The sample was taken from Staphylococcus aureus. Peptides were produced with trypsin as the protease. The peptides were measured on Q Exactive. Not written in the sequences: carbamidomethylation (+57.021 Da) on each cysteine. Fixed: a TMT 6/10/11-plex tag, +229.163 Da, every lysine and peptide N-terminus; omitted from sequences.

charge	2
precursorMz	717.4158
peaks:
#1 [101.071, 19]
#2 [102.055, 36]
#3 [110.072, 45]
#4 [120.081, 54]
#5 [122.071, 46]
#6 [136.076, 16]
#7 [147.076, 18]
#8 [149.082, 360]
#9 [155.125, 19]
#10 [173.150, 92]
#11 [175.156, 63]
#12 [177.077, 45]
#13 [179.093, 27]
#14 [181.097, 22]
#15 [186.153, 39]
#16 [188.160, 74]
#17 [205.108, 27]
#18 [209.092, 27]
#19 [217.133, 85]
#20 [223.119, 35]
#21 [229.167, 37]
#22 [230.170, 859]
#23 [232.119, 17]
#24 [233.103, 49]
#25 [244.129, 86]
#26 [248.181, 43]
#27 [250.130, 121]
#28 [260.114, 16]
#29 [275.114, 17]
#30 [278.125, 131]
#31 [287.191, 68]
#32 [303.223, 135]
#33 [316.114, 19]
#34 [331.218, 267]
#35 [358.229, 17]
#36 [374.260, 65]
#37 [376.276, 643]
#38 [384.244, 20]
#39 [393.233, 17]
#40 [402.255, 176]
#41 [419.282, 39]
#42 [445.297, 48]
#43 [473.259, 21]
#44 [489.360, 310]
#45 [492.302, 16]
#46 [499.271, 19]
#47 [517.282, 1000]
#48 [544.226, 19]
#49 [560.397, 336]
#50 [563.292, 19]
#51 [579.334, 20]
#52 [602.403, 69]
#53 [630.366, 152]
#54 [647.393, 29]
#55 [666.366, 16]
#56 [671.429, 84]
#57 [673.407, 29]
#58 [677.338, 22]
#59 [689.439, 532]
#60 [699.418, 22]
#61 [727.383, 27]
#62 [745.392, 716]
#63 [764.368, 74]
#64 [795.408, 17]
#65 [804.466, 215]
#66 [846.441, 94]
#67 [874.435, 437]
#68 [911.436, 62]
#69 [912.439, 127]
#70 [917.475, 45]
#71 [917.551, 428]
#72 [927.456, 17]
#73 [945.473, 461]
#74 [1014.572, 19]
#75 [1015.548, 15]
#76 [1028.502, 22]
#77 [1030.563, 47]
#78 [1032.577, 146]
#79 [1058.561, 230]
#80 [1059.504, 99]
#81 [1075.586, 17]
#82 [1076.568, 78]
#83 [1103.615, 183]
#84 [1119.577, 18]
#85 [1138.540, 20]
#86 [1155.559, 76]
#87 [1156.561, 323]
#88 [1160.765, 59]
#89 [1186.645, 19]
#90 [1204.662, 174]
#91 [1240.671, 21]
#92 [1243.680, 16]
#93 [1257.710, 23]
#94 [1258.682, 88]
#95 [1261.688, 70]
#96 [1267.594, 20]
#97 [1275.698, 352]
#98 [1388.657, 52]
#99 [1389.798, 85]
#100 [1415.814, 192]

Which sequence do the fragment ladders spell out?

For precursor m/z 717.4158 and charge 2+: neutral mass 1432.817 Da.

The y series is read from the C-terminus and starts from water plus a proton (19.018):
y1 376.276: +357.258 = K(+229.16)
y2 489.360: +113.084 = L/I
y3 560.397: +71.037 = A
y4 689.439: +129.042 = E
y5 804.466: +115.027 = D
y6 917.551: +113.085 = L/I
y7 1032.577: +115.026 = D
y8 1103.615: +71.038 = A
Gap from the last y ion to MH+: 330.21 = T with the terminal +229.16

Take a proton (1.007) as the start and read the b series from the N-terminus:
b1 331.218: +330.211 = T with the terminal +229.16
b2 402.255: +71.037 = A
b3 517.282: +115.027 = D
b4 630.366: +113.084 = L/I
b5 745.392: +115.026 = D
b6 874.435: +129.043 = E
b7 945.473: +71.038 = A
b8 1058.561: +113.088 = L/I
How far from the last b ion to MH+ minus water? 357.25 = K(+229.16)

Result: TADLDEALK, 1432.818 Da (calculated). The ladders do not distinguish L from I.

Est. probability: 0.99
Assignments:
mz,ion
376.276,y1 +K
489.360,y2 +L
560.397,y3 +A
689.439,y4 +E
804.466,y5 +D
917.551,y6 +L
1032.577,y7 +D
1103.615,y8 +A
331.218,b1 +T
402.255,b2 +A
517.282,b3 +D
630.366,b4 +L
745.392,b5 +D
874.435,b6 +E
945.473,b7 +A
1058.561,b8 +L
671.429,y4-H2O
1014.572,y7-H2O
1015.548,y7-NH3
384.244,b2-H2O
499.271,b3-H2O
727.383,b5-H2O
927.456,b7-H2O
303.223,a1
374.260,a2
846.441,a6
917.475,a7
1030.563,a8
316.114,internal DEA
102.055,imm. E
230.170,tag ion